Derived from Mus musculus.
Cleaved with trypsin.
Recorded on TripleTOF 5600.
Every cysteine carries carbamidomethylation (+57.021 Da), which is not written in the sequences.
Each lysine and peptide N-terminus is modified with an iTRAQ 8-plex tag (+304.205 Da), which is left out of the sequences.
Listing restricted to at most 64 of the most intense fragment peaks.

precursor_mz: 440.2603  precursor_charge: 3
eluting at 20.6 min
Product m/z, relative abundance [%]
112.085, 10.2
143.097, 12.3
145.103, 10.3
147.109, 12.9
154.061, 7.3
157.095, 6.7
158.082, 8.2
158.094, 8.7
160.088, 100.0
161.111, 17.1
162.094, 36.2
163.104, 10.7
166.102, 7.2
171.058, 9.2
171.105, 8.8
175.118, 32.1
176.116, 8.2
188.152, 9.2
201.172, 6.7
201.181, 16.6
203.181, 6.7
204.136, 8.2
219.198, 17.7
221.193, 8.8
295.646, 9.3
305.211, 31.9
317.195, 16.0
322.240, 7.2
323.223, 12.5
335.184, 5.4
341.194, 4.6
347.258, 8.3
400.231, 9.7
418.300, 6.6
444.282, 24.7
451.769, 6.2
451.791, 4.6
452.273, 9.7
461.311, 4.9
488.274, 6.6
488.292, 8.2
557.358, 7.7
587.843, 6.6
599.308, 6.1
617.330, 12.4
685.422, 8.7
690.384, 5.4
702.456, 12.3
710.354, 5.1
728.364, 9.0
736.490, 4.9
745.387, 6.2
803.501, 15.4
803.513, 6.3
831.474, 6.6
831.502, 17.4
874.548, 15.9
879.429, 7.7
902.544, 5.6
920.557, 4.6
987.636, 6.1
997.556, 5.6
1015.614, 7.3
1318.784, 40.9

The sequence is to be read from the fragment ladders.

A precursor at m/z 440.2603 with charge 3+ means a neutral mass of 1317.759 Da.

y series (read from the C-terminus; start 19.018, water plus a proton):
y1 175.118: +156.100 = R
y? 488.274: +313.156 = an open gap
y? 617.330: +129.056 = E
y? 745.387: +128.057 = Q
From the final y ion to the whole peptide (MH+): 573.38 = a gap that fits L/I + R, after taking off the terminal +304.21 (order open)

b ions: N-terminus first, starting mass one proton (1.007):
b1 461.311: +460.304 = R with the terminal +304.21
b3 702.456: +241.145 = a gap that fits L/I + Q (order open)
b4 831.502: +129.046 = E
b5 902.544: +71.042 = A
b6 1015.614: +113.070 = L/I
Step from the final b ion to the whole peptide (MH+ - H2O): 285.14 = a gap that fits E + R, or V + W (order open)

Between the cleavages of b 461.311 and y 745.387, by the precursor mass: 113.08 = L/I
Between the cleavages of b 1015.614 and y 175.118, by the precursor mass: 129.04 = E

With a calculated mass of 1317.767 Da, RLQEALER is the matched peptide. These steps cannot tell L from I.

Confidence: 98%
Matched peaks:
m/z 175.118: y(1)+
m/z 488.274: y(4)+
m/z 617.330: y(5)+
m/z 745.387: y(6)+
m/z 461.311: b(1)+
m/z 702.456: b(3)+
m/z 831.502: b(4)+
m/z 902.544: b(5)+
m/z 451.769: b(5)++
m/z 1015.614: b(6)+
m/z 158.094: y(1)-NH3+
m/z 599.308: y(5)-H2O+
m/z 728.364: y(6)-NH3+
m/z 685.422: b(3)-NH3+
m/z 803.501: a(4)+
m/z 305.211: intact tag